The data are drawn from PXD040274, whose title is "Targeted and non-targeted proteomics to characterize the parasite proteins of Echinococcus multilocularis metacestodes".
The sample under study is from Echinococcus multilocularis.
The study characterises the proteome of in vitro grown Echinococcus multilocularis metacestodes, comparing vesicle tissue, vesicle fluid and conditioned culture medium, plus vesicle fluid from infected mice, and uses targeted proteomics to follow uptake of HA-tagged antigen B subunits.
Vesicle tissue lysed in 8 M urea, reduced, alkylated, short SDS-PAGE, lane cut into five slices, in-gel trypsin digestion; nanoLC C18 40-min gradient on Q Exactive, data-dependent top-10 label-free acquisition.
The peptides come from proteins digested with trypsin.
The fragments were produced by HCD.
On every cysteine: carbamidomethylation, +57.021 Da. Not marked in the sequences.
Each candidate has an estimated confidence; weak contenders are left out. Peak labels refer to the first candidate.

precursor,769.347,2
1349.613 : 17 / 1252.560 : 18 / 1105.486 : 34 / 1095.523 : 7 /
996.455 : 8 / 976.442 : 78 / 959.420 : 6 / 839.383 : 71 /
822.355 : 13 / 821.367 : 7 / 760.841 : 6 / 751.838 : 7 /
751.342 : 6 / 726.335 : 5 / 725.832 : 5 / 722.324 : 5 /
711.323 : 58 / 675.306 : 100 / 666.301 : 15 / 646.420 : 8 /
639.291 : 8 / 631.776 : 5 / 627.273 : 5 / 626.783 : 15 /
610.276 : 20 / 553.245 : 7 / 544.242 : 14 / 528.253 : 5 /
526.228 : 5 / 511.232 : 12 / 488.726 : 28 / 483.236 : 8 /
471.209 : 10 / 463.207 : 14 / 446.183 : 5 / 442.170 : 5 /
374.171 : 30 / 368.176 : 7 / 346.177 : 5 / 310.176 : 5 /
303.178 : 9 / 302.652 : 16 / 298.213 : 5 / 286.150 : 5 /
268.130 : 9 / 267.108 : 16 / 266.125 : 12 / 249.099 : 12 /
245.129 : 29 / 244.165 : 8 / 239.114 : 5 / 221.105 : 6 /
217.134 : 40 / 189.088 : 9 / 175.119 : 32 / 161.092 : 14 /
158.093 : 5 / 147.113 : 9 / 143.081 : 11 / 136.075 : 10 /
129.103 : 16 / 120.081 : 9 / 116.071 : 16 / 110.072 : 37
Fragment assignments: immonium H 110.072, immonium F 120.081, y1-NH3 158.093, a2 161.092, y1 175.119, b2 189.088, int. PF-CO 217.134, int. EH-CO 239.114, int. PF 245.129, int. EH-H2O 249.099, int. HQ 266.125, int. EH 267.108, b3-H2O 268.130, y2-NH3 286.150, y2 303.178, int. TPF 346.177, int. PFE 374.171, y3-NH3 446.183, y3 463.207, y7(2+) 488.726, int. PFEH 511.232, b5-H2O 544.242, y8(2+) 553.245, y4 610.276, y9(2+) 626.783, int. PFEHQ 639.291, y10-H2O(2+) 666.301, y10(2+) 675.306, y5 711.323, y11(2+) 725.832, y11(2+) iso1 726.335, prec-NH3(2+) 760.841, y6-H2O 821.367, y6-NH3 822.355, y6 839.383, y7-NH3 959.420, y7 976.442, y8 1105.486, y9 1252.560, y10 1349.613
Leading candidate: STPFEHQTFCQR (near certain)
Modifications: only the fixed ones; Elemental formula: C66H96N20O21S; Cleavages seen: 11 of 11; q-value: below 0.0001; Taxon: Echinococcus multilocularis; Order not fixed by the main ion series: none